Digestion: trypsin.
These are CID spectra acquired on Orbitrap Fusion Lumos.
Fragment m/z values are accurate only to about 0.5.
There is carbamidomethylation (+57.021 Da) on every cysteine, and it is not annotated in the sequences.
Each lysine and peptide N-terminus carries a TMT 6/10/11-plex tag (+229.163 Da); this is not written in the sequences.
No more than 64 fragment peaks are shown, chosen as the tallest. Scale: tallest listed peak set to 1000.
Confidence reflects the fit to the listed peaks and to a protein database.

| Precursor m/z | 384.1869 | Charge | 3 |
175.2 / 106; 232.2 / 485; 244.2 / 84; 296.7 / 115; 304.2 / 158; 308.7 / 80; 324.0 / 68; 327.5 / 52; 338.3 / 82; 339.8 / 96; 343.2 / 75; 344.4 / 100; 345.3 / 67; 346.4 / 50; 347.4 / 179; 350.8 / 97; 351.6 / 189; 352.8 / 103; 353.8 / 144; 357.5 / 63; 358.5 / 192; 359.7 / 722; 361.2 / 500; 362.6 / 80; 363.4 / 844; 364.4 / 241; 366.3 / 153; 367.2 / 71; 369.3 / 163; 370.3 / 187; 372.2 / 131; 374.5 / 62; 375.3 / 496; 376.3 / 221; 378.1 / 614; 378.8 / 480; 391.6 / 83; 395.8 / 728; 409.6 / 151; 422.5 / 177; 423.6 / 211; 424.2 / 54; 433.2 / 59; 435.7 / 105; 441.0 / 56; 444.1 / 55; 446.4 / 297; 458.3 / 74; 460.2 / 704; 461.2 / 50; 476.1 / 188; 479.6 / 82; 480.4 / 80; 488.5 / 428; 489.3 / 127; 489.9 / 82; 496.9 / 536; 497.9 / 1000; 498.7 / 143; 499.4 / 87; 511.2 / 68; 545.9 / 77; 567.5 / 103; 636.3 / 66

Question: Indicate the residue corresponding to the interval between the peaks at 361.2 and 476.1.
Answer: The gap comes to 114.9. The residue that fits is aspartate (D), residue mass 115.0.

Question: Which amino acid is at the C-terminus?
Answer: Residue: arginine (R).

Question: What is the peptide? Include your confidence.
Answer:
#1 RECDEGR (good, 95%)

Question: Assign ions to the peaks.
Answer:
  395.8 b4^2
  460.2 b5^2
  361.2 y3
  232.2 y2
  488.5 b6^2
  476.1 y4
  175.2 y1
  338.3 b3^2
  343.2 y3-H2O
  458.3 y4-H2O
  636.3 y5